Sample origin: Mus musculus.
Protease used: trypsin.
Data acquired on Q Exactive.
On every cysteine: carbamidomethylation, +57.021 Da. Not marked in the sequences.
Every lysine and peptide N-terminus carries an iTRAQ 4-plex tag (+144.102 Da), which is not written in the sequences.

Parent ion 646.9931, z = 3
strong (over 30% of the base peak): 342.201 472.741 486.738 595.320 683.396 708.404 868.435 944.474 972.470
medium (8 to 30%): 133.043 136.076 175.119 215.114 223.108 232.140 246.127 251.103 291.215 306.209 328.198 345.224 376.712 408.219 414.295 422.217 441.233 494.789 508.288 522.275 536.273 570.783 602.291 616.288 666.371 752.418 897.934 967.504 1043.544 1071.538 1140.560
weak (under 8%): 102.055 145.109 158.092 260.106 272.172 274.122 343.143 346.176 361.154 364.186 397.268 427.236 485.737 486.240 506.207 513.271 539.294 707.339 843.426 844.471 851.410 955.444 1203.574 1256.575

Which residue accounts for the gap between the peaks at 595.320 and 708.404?
The observed gap, 113.084, agrees with the residue mass of leucine or isoleucine (L/I), 113.084.

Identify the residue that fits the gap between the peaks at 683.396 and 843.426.
With a residue mass of 160.031, cysteine (C) with carbamidomethylation matches the gap of 160.030.

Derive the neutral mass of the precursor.
1937.957 Da, calculated as (m/z − 1.00728) × 3.

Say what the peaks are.
102.055: Imm-E; 133.043: Imm-C(cam); 136.076: Imm-Y; 145.109: intact tag; 158.092: y(1)-NH3; 175.119: y(1); 215.114: y(2)-NH3; 223.108: int SY-CO; 232.140: y(2); 246.127: int CI-CO; 251.103: int SY; 260.106: int VC; 274.122: int CI; 328.198: y(3)-NH3; 342.201: b(5)^2; 343.143: int CIS-H2O; 345.224: y(3); 346.176: int ISY-H2O; 361.154: int CIS; 364.186: int ISY; 397.268: b(2)-NH3; 414.295: b(2); 422.217: b(6)^2; 486.738: b(7)^2; 508.288: y(4); 536.273: b(8)^2; 595.320: y(5); 616.288: b(9)^2; 666.371: b(5)-NH3; 683.396: b(5); 707.339: b(11)-H2O^2; 708.404: y(6); 843.426: b(6); 851.410: y(7)-NH3; 868.435: y(7); 944.474: a(7); 955.444: b(7)-NH3; 967.504: y(8); 972.470: b(7); 1043.544: a(8); 1071.538: b(8); 1256.575: y(10)

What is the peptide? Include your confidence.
{"LRPGDCEVCISYLGR": 0.99}

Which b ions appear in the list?
b2, b5, b6, b7, b8 and b9.

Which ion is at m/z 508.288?
Ion: y(4). m/z: 508.288. Corresponds to the last 4 residues (YLGR), charge 1+.